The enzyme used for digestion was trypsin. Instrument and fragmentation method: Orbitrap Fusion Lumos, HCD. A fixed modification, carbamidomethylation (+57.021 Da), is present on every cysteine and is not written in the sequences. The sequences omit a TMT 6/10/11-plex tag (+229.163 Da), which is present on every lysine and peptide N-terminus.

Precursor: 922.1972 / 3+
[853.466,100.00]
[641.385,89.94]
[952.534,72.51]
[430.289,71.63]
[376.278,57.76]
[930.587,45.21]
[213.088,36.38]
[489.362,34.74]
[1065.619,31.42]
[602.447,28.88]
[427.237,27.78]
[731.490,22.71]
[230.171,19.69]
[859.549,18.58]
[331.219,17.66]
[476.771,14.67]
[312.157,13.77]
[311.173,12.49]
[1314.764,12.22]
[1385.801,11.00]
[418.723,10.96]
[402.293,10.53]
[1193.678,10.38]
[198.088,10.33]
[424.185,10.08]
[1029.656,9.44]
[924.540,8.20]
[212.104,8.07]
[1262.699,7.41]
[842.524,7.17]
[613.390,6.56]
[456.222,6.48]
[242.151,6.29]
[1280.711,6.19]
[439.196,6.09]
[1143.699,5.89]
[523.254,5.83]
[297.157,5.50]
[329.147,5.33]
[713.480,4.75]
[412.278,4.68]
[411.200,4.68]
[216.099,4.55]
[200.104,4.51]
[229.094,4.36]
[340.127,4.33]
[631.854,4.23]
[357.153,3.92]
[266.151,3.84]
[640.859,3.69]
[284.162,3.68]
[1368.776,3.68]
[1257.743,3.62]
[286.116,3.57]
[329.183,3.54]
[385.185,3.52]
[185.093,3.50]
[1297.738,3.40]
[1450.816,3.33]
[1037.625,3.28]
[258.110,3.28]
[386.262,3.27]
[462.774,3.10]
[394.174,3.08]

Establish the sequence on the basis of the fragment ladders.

The precursor has m/z 922.1972 and charge 3+, which gives a neutral mass of 2763.570 Da.

y series | from C-terminus | start H2O + H+ (19.018):
y1 376.278: +357.260 = K(+229.16)
y2 489.362: +113.084 = L/I
y3 602.447: +113.085 = L/I
y4 731.490: +129.043 = E
y5 859.549: +128.059 = Q
y6 930.587: +71.038 = A
y7 1029.656: +99.069 = V
y8 1143.699: +114.043 = N
y9 1257.743: +114.044 = N
y10 1314.764: +57.021 = G
y11 1385.801: +71.037 = A
Going from the last y ion to the whole peptide (MH+): 1378.78 = residues left unassigned

Reading the b ions from the N-terminus, with a proton (1.007) as the start:
b1 331.219: +330.212 = T with the terminal +229.16
b2 430.289: +99.070 = V
b4 641.385: +211.096 = perhaps N + P (order unknown)
b6 853.466: +212.081 = perhaps D + P (order unknown)
b7 952.534: +99.068 = V
b8 1065.619: +113.085 = L/I
b9 1193.678: +128.059 = Q
b10 1280.711: +87.033 = S
b12 1450.816: +170.105 = perhaps A + V, or G + L/I (order unknown)

From b 1280.711, y 1385.801 and the neutral mass: 99.07 = V

Result: TV(211.096 Da)(212.081 Da)VLQSVAGNNVAQELLK, incomplete where a mass is shown. Each L may be isoleucine.

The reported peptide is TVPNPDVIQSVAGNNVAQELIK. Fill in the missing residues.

211.096 = PN (calculated 211.096)
212.081 = PD (calculated 212.080)
Total: 2763.554 Da calculated, 2763.570 Da from the precursor.

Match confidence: firm, 99%
Peak identities: 853.47 = b6; 641.39 = b4; 952.53 = b7; 430.29 = b2; 376.28 = y1; 930.59 = y6; 213.09 = int PD; 489.36 = y2; 1065.62 = b8; 602.45 = y3; 731.49 = y4; 230.17 = intact tag; 859.55 = y5; 331.22 = b1; 312.16 = int PDV; 311.17 = int VPN; 1314.76 = y10; 1385.80 = y11; 402.29 = a2; 1193.68 = b9; 198.09 = int QS-H2O; 424.19 = int PNPD; 1029.66 = y7; 924.54 = a7; 212.10 = int PN; 1262.70 = b10-H2O; 842.52 = y5-NH3; 613.39 = a4; 242.15 = int IQ; 1280.71 = b10; 1143.70 = y8; 523.25 = int PNPDV; 329.15 = int AQE; 713.48 = y4-H2O; 412.28 = b2-H2O; 216.10 = int QS; 200.10 = int AQ; 229.09 = int NN; 357.15 = int AGNN; 1368.78 = y11-NH3; 1257.74 = y9; 286.12 = int GNN; 329.18 = int IQS; 385.19 = int GNNV; 185.09 = int PD-CO; 1297.74 = y10-NH3; 1450.82 = b12; 1037.63 = a8; 258.11 = int QE